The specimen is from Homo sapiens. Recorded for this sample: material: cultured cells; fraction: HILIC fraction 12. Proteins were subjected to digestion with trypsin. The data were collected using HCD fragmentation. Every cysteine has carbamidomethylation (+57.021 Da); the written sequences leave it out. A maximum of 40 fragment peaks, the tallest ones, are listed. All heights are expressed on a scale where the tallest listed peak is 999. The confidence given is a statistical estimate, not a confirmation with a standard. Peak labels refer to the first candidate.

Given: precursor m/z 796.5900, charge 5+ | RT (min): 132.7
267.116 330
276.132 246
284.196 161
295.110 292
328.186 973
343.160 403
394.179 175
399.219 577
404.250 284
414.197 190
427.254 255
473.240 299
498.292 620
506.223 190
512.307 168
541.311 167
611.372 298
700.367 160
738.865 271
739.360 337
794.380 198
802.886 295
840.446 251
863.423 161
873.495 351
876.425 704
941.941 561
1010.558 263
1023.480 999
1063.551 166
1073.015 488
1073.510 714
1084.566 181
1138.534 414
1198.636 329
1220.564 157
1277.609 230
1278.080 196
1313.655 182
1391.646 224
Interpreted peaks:
  1023.480 y17^2+
  328.186 b3
  1073.510 y18^2+ iso1
  876.425 y15^2+
  498.292 b5
  941.941 y16^2+
  1073.015 y18^2+
  1138.534 y19^2+
  343.160 internal IND
  873.495 y8
  739.360 y13^2+ iso1
  267.116 internal YM-CO
  1198.636 y11
  473.240 internal DPFI
  611.372 b6
  802.886 y14^2+
  295.110 internal YM
  404.250 y4
  738.865 y13^2+
  1010.558 y9
  427.254 b4
  840.446 b8
  276.132 internal FQ
  794.380 y14-NH3^2+
  506.223 internal DLNY
  414.197 internal AIND
  1313.655 y12
  1084.566 b10
  394.179 internal YMV
  541.311 y5
  284.196 internal IVA
  700.367 internal PFIDLN
Proposed peptide: VDIVAINDPFIDLNYMVYMFQYDSTHGKFHGTVK at M+1
Probability correct: 65%
Close rivals: VDIVAINDPFIDLN[Deamidated]YMVYMFQYDSTHGKFHGTVK (25%)
Deamidation and a 13C precursor both add about 1 Da.
Protein: Glyceraldehyde-3-phosphate dehydrogenase (GAPDH, P04406) | Measured neutral mass: 3977.914 Da (M+1 peak)